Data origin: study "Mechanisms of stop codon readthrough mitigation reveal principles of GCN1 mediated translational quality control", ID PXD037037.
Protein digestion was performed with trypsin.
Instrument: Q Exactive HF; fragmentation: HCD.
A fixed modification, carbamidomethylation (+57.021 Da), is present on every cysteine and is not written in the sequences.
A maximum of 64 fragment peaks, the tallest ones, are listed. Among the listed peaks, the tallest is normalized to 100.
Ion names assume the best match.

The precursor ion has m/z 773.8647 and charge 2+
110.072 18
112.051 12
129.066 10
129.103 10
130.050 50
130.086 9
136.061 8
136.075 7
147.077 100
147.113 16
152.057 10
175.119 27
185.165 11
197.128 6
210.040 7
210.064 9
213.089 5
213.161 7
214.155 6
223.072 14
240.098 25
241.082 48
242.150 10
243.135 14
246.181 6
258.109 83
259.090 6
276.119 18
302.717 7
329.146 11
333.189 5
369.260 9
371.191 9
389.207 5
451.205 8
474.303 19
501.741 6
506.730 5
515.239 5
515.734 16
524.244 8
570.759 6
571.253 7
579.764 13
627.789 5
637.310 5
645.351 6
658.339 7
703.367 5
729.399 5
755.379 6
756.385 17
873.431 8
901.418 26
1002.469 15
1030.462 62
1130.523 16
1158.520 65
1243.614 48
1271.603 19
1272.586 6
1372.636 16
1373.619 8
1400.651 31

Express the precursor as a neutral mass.
1545.715 Da, i.e. (m/z − 1.00728) × 2.

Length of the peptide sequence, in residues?
12 residues long.

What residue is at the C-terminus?
Q = glutamine.

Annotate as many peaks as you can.
m/z 147.077: y1
m/z 258.109: y2-H2O
m/z 1158.520: b9
m/z 1030.462: b8
m/z 130.050: y1-NH3
m/z 1243.614: a10
m/z 1400.651: b11
m/z 901.418: b7
m/z 1271.603: b10
m/z 276.119: y2
m/z 1130.523: a9
m/z 515.734: b8++
m/z 1002.469: a8
m/z 243.135: internal LE
m/z 579.764: b9++
m/z 185.165: a2
m/z 129.066: y1-H2O
m/z 242.150: internal QL
m/z 369.260: b3
m/z 371.191: y3-H2O
m/z 213.161: b2
m/z 658.339: b5
m/z 571.253: b9-NH3++
m/z 259.090: y2-NH3
m/z 214.155: internal QL-CO
m/z 570.759: b9-H2O++
m/z 389.207: y3
m/z 506.730: b8-H2O++
m/z 627.789: b10-NH3++

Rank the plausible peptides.
VLRECNEEQLEQ (99%)

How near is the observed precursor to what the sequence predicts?
Against the calculated m/z of 773.8619, the error is +3.6 ppm.

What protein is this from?
Vitellogenin-6 (vit-6, P18948, Caenorhabditis elegans), residues 380 to 391.